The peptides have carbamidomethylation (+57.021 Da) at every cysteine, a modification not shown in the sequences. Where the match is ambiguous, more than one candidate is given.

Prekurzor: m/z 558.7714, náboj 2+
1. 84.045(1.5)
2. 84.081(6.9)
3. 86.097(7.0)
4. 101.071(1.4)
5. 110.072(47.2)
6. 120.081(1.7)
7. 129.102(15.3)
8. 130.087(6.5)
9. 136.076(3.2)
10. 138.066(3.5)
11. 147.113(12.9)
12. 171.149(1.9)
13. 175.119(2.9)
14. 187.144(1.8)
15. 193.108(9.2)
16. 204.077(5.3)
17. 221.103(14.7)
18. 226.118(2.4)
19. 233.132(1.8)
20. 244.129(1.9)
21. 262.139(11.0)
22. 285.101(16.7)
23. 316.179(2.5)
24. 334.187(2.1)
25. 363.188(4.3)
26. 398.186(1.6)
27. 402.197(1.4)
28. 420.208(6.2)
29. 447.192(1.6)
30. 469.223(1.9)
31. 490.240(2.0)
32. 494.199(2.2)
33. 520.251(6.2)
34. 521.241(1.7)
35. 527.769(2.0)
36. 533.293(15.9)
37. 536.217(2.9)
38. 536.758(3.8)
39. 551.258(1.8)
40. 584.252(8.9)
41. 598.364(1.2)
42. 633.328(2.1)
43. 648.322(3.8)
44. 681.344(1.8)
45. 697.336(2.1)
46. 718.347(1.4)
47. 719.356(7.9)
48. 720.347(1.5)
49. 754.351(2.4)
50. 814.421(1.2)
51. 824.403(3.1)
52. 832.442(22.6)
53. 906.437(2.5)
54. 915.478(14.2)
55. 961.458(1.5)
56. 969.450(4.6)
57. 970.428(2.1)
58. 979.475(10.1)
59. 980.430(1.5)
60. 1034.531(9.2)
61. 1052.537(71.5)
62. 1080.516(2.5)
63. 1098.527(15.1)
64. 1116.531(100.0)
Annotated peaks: p at 1116.531; immonium H at 110.072; y8 at 832.442; b2 at 285.101; y5 at 533.293; y1-H2O at 129.102; b2-CH4SO at 221.103; y9-CH4SO at 915.478; y1 at 147.113; y2 at 262.139; y9 at 979.475; b5 at 584.252; y7 at 719.356; immonium L/I at 86.097; immonium K-NH3 at 84.081; y1-NH3 at 130.087; b5-CH4SO at 520.251; y4 at 420.208; y3 at 363.188; y6 at 648.322; b9-CH4SO at 906.437; b7 at 754.351; b6 at 697.336; b3-CH4SO at 334.187; b9 at 970.428; y9^2 at 490.240; b4 at 469.223; y2-H2O at 244.129; b3 at 398.186; int M(+15.99)LAD at 447.192; y9-H2O at 961.458; y4-H2O at 402.197
Putative IDs: {"HM(+15.99)LADLGTDK": "very strong, 99%"}
Modifications: oxidation on M2 | Share of listed intensity explained: 68% | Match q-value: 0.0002 | Measured neutral mass: 1115.528 Da

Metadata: The sample was prepared from Arabidopsis thaliana. Conditions of this sample: strain: Col-0; material: root; treatment: biotin 150 µM, 1 h; extract: streptavidin pull-down of biotinylated proteins. The digestion used trypsin. Measurements were performed with Q Exactive HF as the instrument. These are deconvoluted peaks, so an ion of higher charge, the precursor included, can appear at its 1+ m/z.